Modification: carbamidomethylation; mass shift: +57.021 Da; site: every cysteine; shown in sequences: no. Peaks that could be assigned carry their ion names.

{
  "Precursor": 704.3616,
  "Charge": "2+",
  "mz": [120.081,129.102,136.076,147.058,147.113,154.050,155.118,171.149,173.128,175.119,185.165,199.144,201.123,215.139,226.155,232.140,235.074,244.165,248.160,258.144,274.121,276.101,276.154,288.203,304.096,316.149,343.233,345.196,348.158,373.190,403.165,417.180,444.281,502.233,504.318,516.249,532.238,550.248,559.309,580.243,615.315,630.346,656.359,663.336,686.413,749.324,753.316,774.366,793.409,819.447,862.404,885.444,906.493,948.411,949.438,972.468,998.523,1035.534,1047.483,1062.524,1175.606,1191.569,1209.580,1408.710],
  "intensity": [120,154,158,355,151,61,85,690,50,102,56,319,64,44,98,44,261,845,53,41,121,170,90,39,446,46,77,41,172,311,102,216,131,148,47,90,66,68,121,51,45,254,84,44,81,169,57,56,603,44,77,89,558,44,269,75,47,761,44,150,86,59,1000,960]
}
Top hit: no reliable match
Observed mass: 1406.709 Da

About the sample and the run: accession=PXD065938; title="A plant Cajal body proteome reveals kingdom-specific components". Sampled organism(s): Nicotiana benthamiana. Recorded for this sample: material: leaf nuclear fractions and isolated Cajal bodies; extract: fluorescence-activated sorted nuclei and particles, crosslink reversed; method: label-free, Orbitrap Exploris 480, top20 HCD; pooled peak list. Digested with trypsin. Charge deconvolution was applied to those fragments whose charge was readable.